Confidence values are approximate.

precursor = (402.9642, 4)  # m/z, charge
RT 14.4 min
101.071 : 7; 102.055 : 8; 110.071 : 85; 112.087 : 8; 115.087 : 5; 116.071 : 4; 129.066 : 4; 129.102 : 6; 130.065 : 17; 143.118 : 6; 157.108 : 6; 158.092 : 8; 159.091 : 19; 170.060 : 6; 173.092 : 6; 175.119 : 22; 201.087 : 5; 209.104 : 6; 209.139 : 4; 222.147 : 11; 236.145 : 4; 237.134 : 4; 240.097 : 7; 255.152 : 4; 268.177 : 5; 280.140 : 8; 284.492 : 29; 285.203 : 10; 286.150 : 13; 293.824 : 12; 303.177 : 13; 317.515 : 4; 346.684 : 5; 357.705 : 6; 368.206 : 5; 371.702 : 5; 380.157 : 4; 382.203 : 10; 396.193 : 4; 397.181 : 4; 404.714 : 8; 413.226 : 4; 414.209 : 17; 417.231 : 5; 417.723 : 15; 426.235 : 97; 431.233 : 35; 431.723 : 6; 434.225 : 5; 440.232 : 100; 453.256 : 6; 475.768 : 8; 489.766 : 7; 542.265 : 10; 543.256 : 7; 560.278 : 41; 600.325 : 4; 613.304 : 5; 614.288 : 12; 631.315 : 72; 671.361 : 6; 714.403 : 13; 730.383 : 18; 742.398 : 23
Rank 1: RKWEAAHVAEQQR, 0.99
Elemental formula: C69H109N25O20
Calculated monoisotopic mass: 1607.8281 Da
Intensity explained: 70%
Observed mass: 1607.828 Da
Residues the ladder does not order: R1-K2
Explained peaks: 175.119 (y1), 303.177 (y2), 431.233 (y3), 560.278 (y4), 631.315 (y5), 730.383 (y6), 434.225 (y7++), 285.203 (b2), 236.145 (b3++), 600.325 (b4), 671.361 (b5), 742.398 (b6), 371.702 (b6++), 440.232 (b7++), 293.824 (b7+++), 489.766 (b8++), 157.108 (y1-H2O), 158.092 (y1-NH3), 286.150 (y2-NH3), 413.226 (y3-H2O), 414.209 (y3-NH3), 542.265 (y4-H2O), 543.256 (y4-NH3), 613.304 (y5-H2O), 614.288 (y5-NH3), 268.177 (b2-NH3), 431.723 (b7-NH3++), 714.403 (a6), 173.092 (internal EA-CO), 201.087 (internal EA), 209.104 (internal AH), 209.139 (internal HV-CO), 237.134 (internal HV), 280.140 (internal AAH), 101.071 (imm. Q), 102.055 (imm. E), 110.071 (imm. H), 112.087 (imm. R-NH3), 159.091 (imm. W)

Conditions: Taxon: Homo sapiens. The sample: strain: EBV-transformed B-lymphoblastoid cell line; material: cells; medium: RPMI with 10% fetal calf serum; extract: HLA-DQ bound peptides, anti-DQ affinity purification and acid elution; method: nano-LC C18, Q Exactive data-dependent acquisition, positive mode. The technique used to fragment the peptides was HCD.